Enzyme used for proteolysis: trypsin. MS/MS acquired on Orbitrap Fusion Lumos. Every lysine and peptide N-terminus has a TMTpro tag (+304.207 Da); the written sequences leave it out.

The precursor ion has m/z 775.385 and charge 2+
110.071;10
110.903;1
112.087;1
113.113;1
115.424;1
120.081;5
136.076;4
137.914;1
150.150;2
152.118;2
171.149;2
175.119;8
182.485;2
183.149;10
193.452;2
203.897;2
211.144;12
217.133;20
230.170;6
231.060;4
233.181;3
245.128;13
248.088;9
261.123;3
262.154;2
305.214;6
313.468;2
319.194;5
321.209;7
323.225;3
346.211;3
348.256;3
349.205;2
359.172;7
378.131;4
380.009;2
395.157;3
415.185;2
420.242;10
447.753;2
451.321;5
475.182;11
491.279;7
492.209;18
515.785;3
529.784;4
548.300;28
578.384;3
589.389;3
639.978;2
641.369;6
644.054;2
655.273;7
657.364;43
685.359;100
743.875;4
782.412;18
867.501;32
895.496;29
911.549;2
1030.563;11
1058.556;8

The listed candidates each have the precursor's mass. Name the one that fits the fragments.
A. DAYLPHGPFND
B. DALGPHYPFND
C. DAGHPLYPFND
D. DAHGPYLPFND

C, i.e. DAGHPLYPFND. Matched b and y fragment ions: 7 for A, 9 for B, 12 for C and 9 for D.

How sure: 99%
Assignments: 110.071 is imm(H), 120.081 is imm(F), 136.076 is imm(Y), 183.149 is int(PL-CO), 211.144 is int(PL), 217.133 is int(PF-CO), 231.060 is y2-NH3, 245.128 is int(PF), 248.088 is y2, 261.123 is int(YP), 305.214 is whole tag, 359.172 is int(PFN), 378.131 is y3-NH3, 395.157 is y3, 420.242 is b1, 475.182 is y4-NH3, 491.279 is b2, 492.209 is y4, 529.784 is b7++, 548.300 is b3, 655.273 is y5, 657.364 is a4, 685.359 is b4, 782.412 is b5, 867.501 is a6, 895.496 is b6, 1030.563 is a7, 1058.556 is b7